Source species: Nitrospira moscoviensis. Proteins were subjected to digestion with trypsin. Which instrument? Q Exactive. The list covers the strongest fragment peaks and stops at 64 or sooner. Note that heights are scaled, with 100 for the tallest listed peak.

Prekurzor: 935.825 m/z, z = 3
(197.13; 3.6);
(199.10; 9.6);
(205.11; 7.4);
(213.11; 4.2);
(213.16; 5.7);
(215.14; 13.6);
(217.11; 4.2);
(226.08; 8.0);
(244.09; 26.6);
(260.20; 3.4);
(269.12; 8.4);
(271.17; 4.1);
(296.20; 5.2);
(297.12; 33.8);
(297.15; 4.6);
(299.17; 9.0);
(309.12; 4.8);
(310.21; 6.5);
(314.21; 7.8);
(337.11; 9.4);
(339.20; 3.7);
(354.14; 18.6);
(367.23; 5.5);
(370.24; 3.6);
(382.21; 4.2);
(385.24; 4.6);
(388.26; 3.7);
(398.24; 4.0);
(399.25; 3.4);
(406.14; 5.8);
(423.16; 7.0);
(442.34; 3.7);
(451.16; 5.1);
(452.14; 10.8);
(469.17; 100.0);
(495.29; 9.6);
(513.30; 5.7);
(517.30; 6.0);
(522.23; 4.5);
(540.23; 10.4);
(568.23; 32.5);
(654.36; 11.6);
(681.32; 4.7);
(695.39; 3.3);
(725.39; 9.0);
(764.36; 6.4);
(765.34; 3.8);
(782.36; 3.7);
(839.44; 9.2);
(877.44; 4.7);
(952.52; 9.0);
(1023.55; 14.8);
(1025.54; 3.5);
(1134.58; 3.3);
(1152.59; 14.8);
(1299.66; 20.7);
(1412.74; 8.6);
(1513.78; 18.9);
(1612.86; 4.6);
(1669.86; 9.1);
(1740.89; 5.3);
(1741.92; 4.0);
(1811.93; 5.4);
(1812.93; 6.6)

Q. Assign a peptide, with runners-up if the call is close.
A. [Gln->pyro-Glu]-QNAGDVLTIVAAGVTLFEALNAHEQLK (confident, 99%)

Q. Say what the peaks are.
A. 469.17 [b5], 297.12 [b3], 568.23 [b6], 244.09 [int(AGD)], 1299.66 [y11], 1513.78 [y13], 354.14 [b4], 1152.59 [y10], 1023.55 [y9], 215.14 [int(LT)], 654.36 [y5], 452.14 [b5-NH3], 337.11 [b4-NH3], 839.44 [y7], 1669.86 [y15], 725.39 [y6], 952.52 [y8], 299.17 [int(ALN)], 1412.74 [y12], 269.12 [a3], 226.08 [b2], 314.21 [int(VLT)], 764.36 [b8-H2O], 517.30 [y4], 213.16 [int(VL)], 296.20 [int(VLT-H2O)], 451.16 [b5-H2O], 877.44 [b9-H2O], 681.32 [b7], 385.24 [int(TIVA)], 1612.86 [y14], 765.34 [b8-NH3], 388.26 [y3], 782.36 [b8], 197.13 [int(LT-H2O)], 370.24 [y3-H2O], 260.20 [y2], 1134.58 [y10-H2O]